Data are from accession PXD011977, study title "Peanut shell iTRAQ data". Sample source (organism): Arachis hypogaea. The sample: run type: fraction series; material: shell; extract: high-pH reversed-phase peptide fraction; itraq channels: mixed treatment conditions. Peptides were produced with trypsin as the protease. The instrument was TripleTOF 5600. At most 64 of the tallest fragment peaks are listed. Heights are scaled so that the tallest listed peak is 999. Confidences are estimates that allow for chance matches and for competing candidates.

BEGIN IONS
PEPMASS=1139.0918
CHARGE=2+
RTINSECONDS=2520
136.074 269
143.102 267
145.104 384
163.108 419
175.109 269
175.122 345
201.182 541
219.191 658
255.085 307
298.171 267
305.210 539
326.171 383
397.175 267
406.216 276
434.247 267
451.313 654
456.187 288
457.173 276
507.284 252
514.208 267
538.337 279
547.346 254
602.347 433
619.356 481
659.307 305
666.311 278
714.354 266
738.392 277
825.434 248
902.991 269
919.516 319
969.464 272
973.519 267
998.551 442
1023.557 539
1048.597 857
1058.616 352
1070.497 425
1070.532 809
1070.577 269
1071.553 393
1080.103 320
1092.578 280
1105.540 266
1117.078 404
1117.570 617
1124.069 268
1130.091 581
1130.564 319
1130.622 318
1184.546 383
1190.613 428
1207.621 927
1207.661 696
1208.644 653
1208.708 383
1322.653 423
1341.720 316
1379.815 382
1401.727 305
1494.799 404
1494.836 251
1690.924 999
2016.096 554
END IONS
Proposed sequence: TC(+57.02)PLDVIRDPSFIGSPVTFR
Match confidence: 85%
PTMs: carbamidomethylation on C2; Calculated mass: 2276.1623 Da; Precursor mass error: +2.9 ppm; Bond coverage: 7 of 19; Order taken from the database: T1-C2, P3-D5, V6-R8, P10-S11, F12-S15, P16-F19
Peak identities: {"175.122": "y1", "326.171": "int PLD", "406.216": "y3-NH3", "619.356": "y5", "1023.557": "y9", "1070.532": "b9", "1092.578": "y10-H2O", "1130.091": "precursor-H2O²⁺", "1130.564": "precursor-NH3²⁺", "1190.613": "y11-NH3", "1207.661": "y11", "1322.653": "y12", "1690.924": "y15", "2016.096": "y18"}